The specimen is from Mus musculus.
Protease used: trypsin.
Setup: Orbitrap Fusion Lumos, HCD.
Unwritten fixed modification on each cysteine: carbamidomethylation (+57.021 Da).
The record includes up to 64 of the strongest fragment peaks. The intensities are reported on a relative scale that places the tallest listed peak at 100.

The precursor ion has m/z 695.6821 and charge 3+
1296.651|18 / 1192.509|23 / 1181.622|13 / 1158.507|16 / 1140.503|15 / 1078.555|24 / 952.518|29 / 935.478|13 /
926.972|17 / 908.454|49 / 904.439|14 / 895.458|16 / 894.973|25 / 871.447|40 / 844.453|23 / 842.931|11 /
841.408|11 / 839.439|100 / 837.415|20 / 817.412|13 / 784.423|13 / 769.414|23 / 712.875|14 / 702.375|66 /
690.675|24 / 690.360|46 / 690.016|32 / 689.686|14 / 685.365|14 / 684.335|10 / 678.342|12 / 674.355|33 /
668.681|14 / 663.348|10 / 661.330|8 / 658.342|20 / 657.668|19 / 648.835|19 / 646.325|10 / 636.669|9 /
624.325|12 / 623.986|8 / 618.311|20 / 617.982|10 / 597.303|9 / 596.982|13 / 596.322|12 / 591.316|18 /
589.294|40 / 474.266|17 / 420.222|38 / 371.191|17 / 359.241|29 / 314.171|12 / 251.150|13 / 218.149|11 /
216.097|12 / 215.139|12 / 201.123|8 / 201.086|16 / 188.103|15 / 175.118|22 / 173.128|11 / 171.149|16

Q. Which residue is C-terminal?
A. R = arginine.

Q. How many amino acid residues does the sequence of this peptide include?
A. Residues: 18.

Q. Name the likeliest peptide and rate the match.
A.
1. NTQGM[Oxidation]LKDTQLHLDDALR (99%)

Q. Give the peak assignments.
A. y(1) = 175.12; a(2) = 188.10; b(2) = 216.10; internal LH = 251.15; y(3) = 359.24; y(7)(2+) = 420.22; y(4) = 474.27; y(5) = 589.29; y(10)(2+) = 591.32; y(16)(3+) = 623.99; y(16)(3+)+i = 624.33; y(11)(2+) = 648.84; y(17)(3+) = 657.67; prec-64(3+) = 674.36; prec-18(3+) = 689.69; prec-17(3+) = 690.02; y(6) = 702.38; y(12)(2+) = 712.88; y(13)(2+) = 769.41; y(7) = 839.44; y(14)(2+) = 842.93; y(15)(2+) = 871.45; y(16)-17(2+) = 926.97; y(16)(2+) = 935.48; y(8) = 952.52; y(10) = 1181.62; y(11) = 1296.65